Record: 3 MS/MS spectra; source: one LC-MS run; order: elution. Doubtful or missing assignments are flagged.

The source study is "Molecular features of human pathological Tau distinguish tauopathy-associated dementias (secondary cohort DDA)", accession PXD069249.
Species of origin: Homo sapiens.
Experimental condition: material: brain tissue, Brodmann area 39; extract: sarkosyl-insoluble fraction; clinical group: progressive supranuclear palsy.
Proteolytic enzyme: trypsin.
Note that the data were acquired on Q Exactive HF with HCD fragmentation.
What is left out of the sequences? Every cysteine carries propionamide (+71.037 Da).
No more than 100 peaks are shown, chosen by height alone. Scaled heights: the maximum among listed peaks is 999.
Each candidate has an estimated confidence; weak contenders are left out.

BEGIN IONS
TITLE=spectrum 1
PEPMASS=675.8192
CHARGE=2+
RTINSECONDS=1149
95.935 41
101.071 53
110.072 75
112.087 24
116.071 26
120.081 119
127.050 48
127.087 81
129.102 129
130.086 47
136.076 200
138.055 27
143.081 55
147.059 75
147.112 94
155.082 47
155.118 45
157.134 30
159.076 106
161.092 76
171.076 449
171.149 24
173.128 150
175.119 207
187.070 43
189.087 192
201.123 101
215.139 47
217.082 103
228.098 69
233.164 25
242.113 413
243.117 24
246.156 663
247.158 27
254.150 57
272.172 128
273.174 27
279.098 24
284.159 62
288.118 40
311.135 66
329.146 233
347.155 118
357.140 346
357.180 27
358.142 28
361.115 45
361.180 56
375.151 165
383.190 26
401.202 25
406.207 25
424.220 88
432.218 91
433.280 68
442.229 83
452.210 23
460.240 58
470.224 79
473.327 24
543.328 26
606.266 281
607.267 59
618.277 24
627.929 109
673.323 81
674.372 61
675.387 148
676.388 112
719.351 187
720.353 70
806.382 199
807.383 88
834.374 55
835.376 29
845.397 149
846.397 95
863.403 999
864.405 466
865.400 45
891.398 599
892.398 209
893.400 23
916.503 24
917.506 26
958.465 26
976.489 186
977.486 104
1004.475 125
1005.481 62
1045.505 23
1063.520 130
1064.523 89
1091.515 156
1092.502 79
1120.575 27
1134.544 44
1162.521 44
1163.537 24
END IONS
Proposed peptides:
- TSAS[Formyl]IGSLCADAR (0.70)
- TSASIGS[Formyl]LCADAR (0.15)
- none of these (0.15)
Identified fragments under the best match: 175.119 y1+; 246.156 y2+; 361.180 y3+; 432.218 y4+; 606.266 y5+; 719.351 y6+; 806.382 y7+; 863.403 y8+; 976.489 y9+; 1091.515 y10+; 189.087 b2+; 375.151 b4+; 845.397 y8-H2O+; 171.076 b2-H2O+; 242.113 b3-H2O+; 357.140 b4-H2O+; 470.224 b5-H2O+; 161.092 a2+; 347.155 a4+; 159.076 int(SA); 173.128 int(SL-CO); 187.070 int(AS[Formyl]); 201.123 int(SL); 361.115 int(CAD); 112.087 R-NH3 immonium; 243.117 b3-H2O+ 13C; 247.158 y2+ 13C; 358.142 b4-H2O+ 13C; 607.267 y5+ 13C; 720.353 y6+ 13C; 807.383 y7+ 13C; 846.397 y8-H2O+ 13C; 864.405 y8+ 13C; 977.486 y9+ 13C

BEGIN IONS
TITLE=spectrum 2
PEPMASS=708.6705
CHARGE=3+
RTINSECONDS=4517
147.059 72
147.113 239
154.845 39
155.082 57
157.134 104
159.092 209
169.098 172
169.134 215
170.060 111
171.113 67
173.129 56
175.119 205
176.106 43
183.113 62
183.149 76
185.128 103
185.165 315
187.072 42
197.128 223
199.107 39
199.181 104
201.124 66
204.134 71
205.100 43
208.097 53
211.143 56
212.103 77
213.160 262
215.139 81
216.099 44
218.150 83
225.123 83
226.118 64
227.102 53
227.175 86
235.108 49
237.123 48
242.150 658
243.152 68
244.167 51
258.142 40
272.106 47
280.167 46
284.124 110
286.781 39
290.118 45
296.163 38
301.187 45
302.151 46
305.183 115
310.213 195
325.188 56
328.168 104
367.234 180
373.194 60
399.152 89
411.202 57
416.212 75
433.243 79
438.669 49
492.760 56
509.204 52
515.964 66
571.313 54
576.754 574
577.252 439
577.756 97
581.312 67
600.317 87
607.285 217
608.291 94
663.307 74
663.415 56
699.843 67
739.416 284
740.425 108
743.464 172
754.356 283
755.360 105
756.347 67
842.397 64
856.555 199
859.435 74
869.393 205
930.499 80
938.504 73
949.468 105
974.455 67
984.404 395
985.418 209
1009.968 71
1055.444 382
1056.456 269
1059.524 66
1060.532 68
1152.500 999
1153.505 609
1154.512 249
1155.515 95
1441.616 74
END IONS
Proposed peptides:
- LQMPVLGMTPADDFCQGTK at M+1 (0.99)
Identified fragments: 147.113 y1+; 305.183 y3+; 433.243 y4+; 607.285 y5+; 754.356 y6+; 869.393 y7+; 984.404 y8+; 1055.444 y9+; 1152.500 y10+; 576.754 y10++; 1441.616 y13+; 242.150 b2+; 373.194 b3+; 739.416 b7+; 416.212 y4-NH3+; 225.123 b2-NH3+; 169.098 int(PA); 169.134 int(PV-CO); 171.113 int(LG); 185.165 int(VL-CO); 187.072 int(AD); 197.128 int(PV); 199.107 int(TP); 213.160 int(VL); 272.106 int(GMT-H2O); 284.124 int(PAD); 290.118 int(GMT); 302.151 int(LGM); 310.213 int(PVL); 328.168 int(MPV); 367.234 int(PVLG); 399.152 int(PADD); 243.152 b2+ 13C; 577.252 y10++ 13C; 577.756 y10++ 13C2; 608.291 y5+ 13C; 740.425 b7+ 13C; 755.360 y6+ 13C; 1056.456 y9+ 13C; 1153.505 y10+ 13C; 1154.512 y10+ 13C2; 1155.515 y10+ 13C3

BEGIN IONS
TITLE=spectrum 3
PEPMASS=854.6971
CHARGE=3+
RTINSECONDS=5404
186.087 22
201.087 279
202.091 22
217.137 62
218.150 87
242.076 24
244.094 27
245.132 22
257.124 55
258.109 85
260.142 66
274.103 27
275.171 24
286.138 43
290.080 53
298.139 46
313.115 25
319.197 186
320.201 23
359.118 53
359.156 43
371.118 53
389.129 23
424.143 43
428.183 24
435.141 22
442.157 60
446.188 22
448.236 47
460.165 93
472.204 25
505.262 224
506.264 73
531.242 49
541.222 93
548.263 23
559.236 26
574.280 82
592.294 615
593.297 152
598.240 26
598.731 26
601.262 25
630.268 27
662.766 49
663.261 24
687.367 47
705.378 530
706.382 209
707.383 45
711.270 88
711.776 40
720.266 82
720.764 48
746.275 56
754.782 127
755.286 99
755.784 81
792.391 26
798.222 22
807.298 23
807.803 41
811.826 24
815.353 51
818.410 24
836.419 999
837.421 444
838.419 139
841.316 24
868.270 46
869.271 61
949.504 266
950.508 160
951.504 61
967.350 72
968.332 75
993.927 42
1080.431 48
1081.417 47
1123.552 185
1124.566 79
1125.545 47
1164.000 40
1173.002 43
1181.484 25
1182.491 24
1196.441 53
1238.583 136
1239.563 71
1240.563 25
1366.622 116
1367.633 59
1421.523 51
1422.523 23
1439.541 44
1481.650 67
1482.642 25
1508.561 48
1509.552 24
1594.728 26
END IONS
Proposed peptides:
- LGNREDPLPQDSFEGVDEDEWD (0.25)
- none of these (0.75)
Identified fragments: 448.236 b8++